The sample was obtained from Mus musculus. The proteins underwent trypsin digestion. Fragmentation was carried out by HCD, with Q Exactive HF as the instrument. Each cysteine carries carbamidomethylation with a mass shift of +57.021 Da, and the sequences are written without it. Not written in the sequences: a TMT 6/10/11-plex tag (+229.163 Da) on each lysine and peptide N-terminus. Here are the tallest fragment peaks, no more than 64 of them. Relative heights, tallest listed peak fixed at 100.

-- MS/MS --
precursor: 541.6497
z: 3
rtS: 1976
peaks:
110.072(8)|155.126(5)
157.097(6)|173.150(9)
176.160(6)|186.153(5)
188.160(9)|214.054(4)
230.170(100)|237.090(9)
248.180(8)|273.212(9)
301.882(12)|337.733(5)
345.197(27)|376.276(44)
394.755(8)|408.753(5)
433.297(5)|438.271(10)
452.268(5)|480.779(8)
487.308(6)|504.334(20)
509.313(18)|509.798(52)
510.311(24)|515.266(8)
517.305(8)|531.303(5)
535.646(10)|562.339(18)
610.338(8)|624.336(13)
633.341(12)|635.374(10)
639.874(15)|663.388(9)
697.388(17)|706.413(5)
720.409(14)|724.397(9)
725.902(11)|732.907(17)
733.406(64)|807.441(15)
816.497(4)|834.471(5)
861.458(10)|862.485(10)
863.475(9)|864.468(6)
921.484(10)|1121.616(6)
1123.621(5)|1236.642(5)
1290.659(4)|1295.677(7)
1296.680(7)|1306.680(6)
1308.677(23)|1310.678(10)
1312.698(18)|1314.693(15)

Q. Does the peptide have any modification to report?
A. Modifications to report: none.

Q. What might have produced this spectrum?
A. DKNSGTGEK
Probability correct: 0.99
Competing matches: none

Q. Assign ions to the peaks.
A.
| m/z | ion |
|---|---|
| 376.276 | y1 +K |
| 562.339 | y3 +GE |
| 663.388 | y4 +T |
| 720.409 | y5 +G |
| 807.441 | y6 +S |
| 921.484 | y7 +N |
| 639.874 | y8^2 +K |
| 345.197 | b1 +D |
| 816.497 | b3 +KN |
| 408.753 | b3^2 |
| 452.268 | b4^2 +S |
| 480.779 | b5^2 +G |
| 531.303 | b6^2 +T |
| 624.336 | b8^2 +GE |
| 487.308 | y2-H2O |
| 535.646 | precursor-H2O^3 |
| 230.170 | whole tag |